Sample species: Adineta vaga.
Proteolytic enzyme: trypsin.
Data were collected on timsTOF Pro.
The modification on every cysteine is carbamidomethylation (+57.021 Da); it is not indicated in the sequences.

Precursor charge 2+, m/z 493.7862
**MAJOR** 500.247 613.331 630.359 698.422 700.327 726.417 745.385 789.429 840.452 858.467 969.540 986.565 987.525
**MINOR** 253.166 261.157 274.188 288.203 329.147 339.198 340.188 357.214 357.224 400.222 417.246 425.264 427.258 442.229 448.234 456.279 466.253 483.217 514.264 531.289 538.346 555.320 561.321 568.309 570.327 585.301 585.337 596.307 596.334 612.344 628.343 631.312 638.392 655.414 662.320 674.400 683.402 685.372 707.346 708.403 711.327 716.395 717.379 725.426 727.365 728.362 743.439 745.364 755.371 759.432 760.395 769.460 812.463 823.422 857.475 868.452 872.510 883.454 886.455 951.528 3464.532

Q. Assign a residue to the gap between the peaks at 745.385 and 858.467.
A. The step is 113.082; leucine or isoleucine (L/I) has residue mass 113.084 and matches it.

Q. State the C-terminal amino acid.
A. Arginine (R).

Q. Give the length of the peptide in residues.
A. It has 8 residues.

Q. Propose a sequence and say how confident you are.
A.
#1 KIDVNLER, probability 99%

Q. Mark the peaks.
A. 745.385 (y(6)) | 858.467 (y(7)) | 986.565 (precursor) | 630.359 (y(5)) | 613.331 (y(5)-NH3) | 840.452 (y(7)-H2O) | 531.289 (y(4)) | 812.463 (b(7)) | 728.362 (y(6)-NH3) | 727.365 (y(6)-H2O) | 357.214 (b(3)) | 514.264 (y(4)-NH3) | 329.147 (int DVN) | 442.229 (int IDVN) | 400.222 (y(3)-NH3) | 417.246 (y(3)) | 683.402 (b(6)) | 340.188 (b(3)-NH3) | 570.327 (b(5)) | 456.279 (b(4)) | 655.414 (a(6)) | 612.344 (y(5)-H2O) | 339.198 (b(3)-H2O)

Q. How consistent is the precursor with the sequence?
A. The theoretical value, m/z 493.7851, yields a relative error of +2.2 ppm.